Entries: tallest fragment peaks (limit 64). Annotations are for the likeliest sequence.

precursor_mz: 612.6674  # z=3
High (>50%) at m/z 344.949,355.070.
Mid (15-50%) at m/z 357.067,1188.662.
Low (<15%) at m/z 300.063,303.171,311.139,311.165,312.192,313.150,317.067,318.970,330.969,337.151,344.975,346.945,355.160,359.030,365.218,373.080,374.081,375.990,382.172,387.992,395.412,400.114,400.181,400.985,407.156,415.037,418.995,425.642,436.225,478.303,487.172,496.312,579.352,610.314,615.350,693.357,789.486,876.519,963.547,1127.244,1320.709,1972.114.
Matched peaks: 365.218: y3 +AFK; 478.303: y4 +L; 579.352: y5 +T; 789.486: y7 +PL; 876.519: y8 +S; 963.547: y9 +S; 1188.662: y11 +PQ
Ranking: {"IYNEKPQSSPLTLAFK": 0.90}
Precursor mass error: -1.4 ppm; Measured neutral mass: 1834.980 Da

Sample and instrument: The sample: organism: Homo sapiens; material: urine; clinical group: healthy; extract: strong anion exchange enriched chondroitin sulfate glycopeptides. Proteolytic enzyme: trypsin. Setup: Orbitrap Fusion, HCD.